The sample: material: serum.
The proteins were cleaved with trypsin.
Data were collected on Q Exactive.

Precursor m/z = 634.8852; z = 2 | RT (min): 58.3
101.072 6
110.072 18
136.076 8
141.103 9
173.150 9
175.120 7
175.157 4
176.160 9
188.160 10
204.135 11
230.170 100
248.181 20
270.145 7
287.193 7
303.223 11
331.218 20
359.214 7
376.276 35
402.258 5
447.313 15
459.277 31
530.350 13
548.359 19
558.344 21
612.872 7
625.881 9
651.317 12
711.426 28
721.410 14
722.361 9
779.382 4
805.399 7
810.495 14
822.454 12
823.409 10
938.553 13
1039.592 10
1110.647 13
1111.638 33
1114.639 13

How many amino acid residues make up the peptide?
7 amino acid residues.

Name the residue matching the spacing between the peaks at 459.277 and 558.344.
With a residue mass of 99.068, valine (V) matches the gap of 99.067.

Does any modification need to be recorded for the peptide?
Yes, specifically a TMT 6/10/11-plex tag on the N-terminus and a TMT 6/10/11-plex tag on K7.

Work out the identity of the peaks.
101.072 imm Q
136.076 imm Y
230.170 whole tag
303.223 a1
331.218 b1
376.276 y1
447.313 y2
459.277 b2
530.350 a3
548.359 y3
558.344 b3
625.881 parent-H2O^2
711.426 y4
721.410 b4
810.495 y5
822.454 b5
938.553 y6

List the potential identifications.
(tmt)-TQVYTAK(tmt)
How sure: high

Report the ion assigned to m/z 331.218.
The annotation at m/z 331.218 is b1, which stands for the first residue (T), charge 1+.